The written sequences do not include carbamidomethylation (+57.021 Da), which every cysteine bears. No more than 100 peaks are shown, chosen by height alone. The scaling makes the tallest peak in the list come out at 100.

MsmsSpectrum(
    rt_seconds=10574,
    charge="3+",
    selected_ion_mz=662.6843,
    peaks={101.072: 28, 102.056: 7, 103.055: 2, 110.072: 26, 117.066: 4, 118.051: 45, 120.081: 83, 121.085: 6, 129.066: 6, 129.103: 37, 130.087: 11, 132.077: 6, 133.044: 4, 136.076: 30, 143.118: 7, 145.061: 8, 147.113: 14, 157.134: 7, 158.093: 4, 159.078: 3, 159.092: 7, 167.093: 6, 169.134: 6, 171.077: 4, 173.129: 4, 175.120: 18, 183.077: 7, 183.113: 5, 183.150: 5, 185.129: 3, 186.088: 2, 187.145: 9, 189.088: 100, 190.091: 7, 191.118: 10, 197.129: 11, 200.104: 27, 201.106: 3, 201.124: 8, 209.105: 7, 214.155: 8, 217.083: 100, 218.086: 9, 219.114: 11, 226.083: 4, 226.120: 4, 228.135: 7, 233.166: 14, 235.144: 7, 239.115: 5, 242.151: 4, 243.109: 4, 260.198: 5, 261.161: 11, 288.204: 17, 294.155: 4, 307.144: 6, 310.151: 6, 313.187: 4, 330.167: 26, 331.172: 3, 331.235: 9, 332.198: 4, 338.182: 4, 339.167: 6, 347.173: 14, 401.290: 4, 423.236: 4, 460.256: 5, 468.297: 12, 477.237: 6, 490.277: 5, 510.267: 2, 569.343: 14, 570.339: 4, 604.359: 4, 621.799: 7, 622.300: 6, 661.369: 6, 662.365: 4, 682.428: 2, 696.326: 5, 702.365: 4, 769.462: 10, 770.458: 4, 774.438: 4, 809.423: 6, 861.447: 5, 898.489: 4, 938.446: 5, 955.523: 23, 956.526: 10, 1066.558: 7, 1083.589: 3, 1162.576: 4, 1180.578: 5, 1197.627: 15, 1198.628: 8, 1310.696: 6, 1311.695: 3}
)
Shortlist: {"[+42.0106]-SSLFAQINQGESITHALK": "99%"}
Calculated mass: 1985.0218 Da; Precursor error: +4.7 ppm; Cleavages seen: 13 of 17; Protein's organism: Homo sapiens; Order not shown by the fragments: S1-S2, A5-I7, G10-E11
Fragment assignments: 101.072 imm. Q, 102.056 a1, 110.072 imm. H, 120.081 imm. F, 121.085 imm. F M+1, 129.103 y1-H2O, 130.087 y1-NH3, 147.113 y1, 157.134 internal-AL-CO, 158.093 internal-QG-CO, 173.129 internal-SL-CO, 183.113 internal-SL-H2O, 185.129 internal-AL, 186.088 internal-QG, 189.088 a2, 190.091 a2 M+1, 191.118 internal-FA-CO, 200.104 internal-AQ, 201.106 internal-AQ M+1, 201.124 internal-SL, 209.105 internal-HA, 214.155 internal-QI-CO, 217.083 b2, 218.086 b2 M+1, 219.114 internal-FA, 228.135 internal-IN, 233.166 internal-LF-CO, 239.115 internal-TH, 242.151 internal-QI, 243.109 internal-NQ, 260.198 y2, 261.161 internal-LF, 310.151 internal-THA, 313.187 internal-AQI, 330.167 b3, 331.172 b3 M+1, 331.235 y3, 332.198 internal-LFA, 347.173 internal-FAQ, 423.236 internal-ITHA, 460.256 internal-LFAQ, 468.297 y4, 477.237 b4, 569.343 y5, 682.428 y6, 769.462 y7, 955.523 y9, 956.526 y9 M+1, 1066.558 y10-NH3, 1083.589 y10, 1197.627 y11, 1198.628 y11 M+1

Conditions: Sample origin: Homo sapiens. Sample conditions: material: peripheral blood mononuclear cells; treatment: untreated control; extract: cytoplasmic proteins; method: LC-MS/MS, Q Exactive. Protease used: trypsin. Note that fragmentation was by HCD.